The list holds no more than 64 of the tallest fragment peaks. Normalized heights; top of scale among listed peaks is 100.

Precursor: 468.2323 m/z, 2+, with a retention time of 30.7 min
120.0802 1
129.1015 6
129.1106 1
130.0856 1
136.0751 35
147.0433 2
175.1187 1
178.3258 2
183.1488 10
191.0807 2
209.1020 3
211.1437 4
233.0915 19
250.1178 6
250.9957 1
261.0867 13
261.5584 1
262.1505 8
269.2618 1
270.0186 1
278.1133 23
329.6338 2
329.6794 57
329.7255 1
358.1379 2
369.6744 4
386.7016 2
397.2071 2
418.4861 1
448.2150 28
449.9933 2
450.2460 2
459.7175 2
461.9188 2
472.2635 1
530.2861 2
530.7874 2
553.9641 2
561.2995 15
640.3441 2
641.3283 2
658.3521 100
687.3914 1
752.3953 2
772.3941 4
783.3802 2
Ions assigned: 175.1187 (y1 +R), 262.1505 (y2 +S), 448.2150 (y4 +GE), 561.2995 (y5 +L), 658.3521 (y6 +P), 329.6794 (y6^2), 772.3941 (y7 +N), 386.7016 (y7^2), 278.1133 (b2 +YN), 640.3441 (y6-H2O), 641.3283 (y6-NH3), 261.0867 (b2-NH3), 358.1379 (b3-NH3), 250.1178 (a2), 459.7175 (precursor-NH3^2), 183.1488 (int. PL-CO), 211.1437 (int. PL), 397.2071 (int. PLGE), 136.0751 (imm. Y)
Best hit: YNPLGESR (0.99)
PTMs: none
Molecular formula: C40H62N12O14
Backbone bonds with an ion: 6 of 7
Observed mass: 934.450 Da
Residues the ladder does not order: G5-E6

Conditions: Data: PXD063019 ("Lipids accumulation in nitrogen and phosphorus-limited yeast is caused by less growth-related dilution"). Organisms in this study: Yarrowia lipolytica and Rhodotorula toruloides. Experimental condition: strain: IFO0880; material: cells; method: label-free data-dependent acquisition, Orbitrap Fusion Lumos. Protein cleavage by trypsin. Frag. method: HCD.